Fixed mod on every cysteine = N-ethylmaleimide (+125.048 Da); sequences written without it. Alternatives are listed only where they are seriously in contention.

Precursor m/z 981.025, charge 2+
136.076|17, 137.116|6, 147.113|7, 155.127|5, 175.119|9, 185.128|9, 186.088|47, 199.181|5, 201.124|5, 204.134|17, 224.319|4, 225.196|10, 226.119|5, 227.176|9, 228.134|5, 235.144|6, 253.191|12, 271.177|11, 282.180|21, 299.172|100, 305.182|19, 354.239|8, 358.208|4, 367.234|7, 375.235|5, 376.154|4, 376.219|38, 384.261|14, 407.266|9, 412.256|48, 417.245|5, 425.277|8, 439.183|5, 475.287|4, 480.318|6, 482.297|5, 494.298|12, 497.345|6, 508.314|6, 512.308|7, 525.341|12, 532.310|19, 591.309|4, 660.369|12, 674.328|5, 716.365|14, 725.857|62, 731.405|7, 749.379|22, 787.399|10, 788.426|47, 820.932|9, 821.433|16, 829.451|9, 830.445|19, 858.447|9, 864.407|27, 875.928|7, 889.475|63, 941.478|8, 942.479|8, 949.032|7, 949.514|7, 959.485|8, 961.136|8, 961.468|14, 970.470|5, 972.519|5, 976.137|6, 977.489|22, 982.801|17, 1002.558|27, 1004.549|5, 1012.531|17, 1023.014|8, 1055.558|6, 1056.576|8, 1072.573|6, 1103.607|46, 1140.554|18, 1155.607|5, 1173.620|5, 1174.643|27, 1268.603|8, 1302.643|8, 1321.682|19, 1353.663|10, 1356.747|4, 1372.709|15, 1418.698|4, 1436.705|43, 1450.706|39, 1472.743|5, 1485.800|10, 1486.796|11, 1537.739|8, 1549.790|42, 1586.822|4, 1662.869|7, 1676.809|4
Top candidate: ANIILDM(+15.99)ATLTGAQGVATGK
Estimated confidence: 99%
Mods: oxidation on M7
Chemical formula: C83H145N23O29S
Share of listed intensity explained: 58%
Bond coverage: 18 of 19
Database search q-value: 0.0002
Protein match: Granny smith, isoform F (grsm, A0A0C4FEI8)
Location: 503-522
Protein's organism: Drosophila melanogaster
Precursor neutral mass: 1960.035 Da
Stretches of unproven order: A1-N2
Labelled peaks: 147.113 [y1], 186.088 [b2], 199.181 [int II-CO], 204.134 [y2], 227.176 [int II], 228.134 [int NI], 271.177 [a3], 299.172 [b3], 305.182 [y3], 358.208 [y4-H2O], 376.154 [int LDM(+15.99)], 376.219 [y4], 384.261 [a4], 412.256 [b4], 475.287 [y5], 497.345 [a5], 508.314 [b5-NH3], 525.341 [b5], 532.310 [y6], 660.369 [y7], 731.405 [y8], 787.399 [b7], 788.426 [y9], 830.445 [a8], 858.447 [b8], 889.475 [y10], 941.478 [b9-H2O], 942.479 [b9-H2O isotope], 959.485 [b9], 1002.558 [y11], 1072.573 [b10], 1103.607 [y12], 1155.607 [b11-H2O], 1173.620 [b11], 1174.643 [y13], 1321.682 [y14], 1372.709 [y15-CH4SO], 1418.698 [y15-H2O], 1436.705 [y15], 1485.800 [y16-CH4SO], 1486.796 [y16-CH4SO isotope], 1549.790 [y16], 1662.869 [y17]

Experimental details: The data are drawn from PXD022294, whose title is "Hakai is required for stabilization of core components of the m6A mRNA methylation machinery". Species: Drosophila melanogaster. The sample: strain: S2R+; material: cells; silac mix: Hakai knockdown (heavy) vs lacZ control knockdown (light), forward. The digest was prepared with trypsin. Spectra were recorded on Q Exactive Plus using HCD fragmentation.